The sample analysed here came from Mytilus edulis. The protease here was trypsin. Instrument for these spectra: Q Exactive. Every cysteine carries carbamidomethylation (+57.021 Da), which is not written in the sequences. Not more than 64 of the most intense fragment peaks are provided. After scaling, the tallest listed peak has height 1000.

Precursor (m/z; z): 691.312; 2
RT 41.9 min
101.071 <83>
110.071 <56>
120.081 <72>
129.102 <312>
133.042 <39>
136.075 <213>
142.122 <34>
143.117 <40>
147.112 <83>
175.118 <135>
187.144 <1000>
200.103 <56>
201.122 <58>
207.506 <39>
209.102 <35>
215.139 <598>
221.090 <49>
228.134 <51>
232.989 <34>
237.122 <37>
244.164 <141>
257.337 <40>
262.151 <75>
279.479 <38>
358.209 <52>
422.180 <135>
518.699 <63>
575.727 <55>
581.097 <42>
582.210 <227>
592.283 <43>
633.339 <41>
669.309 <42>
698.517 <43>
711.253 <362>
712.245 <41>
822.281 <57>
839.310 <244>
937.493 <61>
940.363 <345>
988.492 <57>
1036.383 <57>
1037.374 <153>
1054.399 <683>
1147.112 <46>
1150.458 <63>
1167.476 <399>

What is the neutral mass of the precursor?
First m/z − 1.00728, then × 2: 1380.609 Da.

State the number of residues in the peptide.
The peptide has 11 residues.

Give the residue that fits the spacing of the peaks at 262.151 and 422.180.
Observed difference: 160.029. Matching residue: cysteine (C) with carbamidomethylation. Residue mass: 160.031.

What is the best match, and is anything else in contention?
#1 TLLNTQECCSR (very high)

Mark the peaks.
175.118: y1 +R
262.151: y2 +S
422.180: y3 +C
582.210: y4 +C
711.253: y5 +E
839.310: y6 +Q
940.363: y7 +T
1054.399: y8 +N
1167.476: y9 +L
215.139: b2 +TL
822.281: y6-NH3
1036.383: y8-H2O
1037.374: y8-NH3
518.699: y8-H2O²⁺
1150.458: y9-NH3
575.727: y9-NH3²⁺
187.144: a2
228.134: internal-LN
101.071: Q immonium
133.042: C(cam) immonium

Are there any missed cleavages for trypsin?
No site was missed.

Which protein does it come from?
SLC25A28_37 (MEDL_44847, A0A8S3TKG0), residues 228 to 238.

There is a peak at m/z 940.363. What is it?
m/z 940.363 is identified as y7, representing the last 7 residues (TQECCSR), charge 1+.

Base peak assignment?
Peak at m/z 187.144, assigned a2: the first 2 residues (TL), charge 1+, minus CO.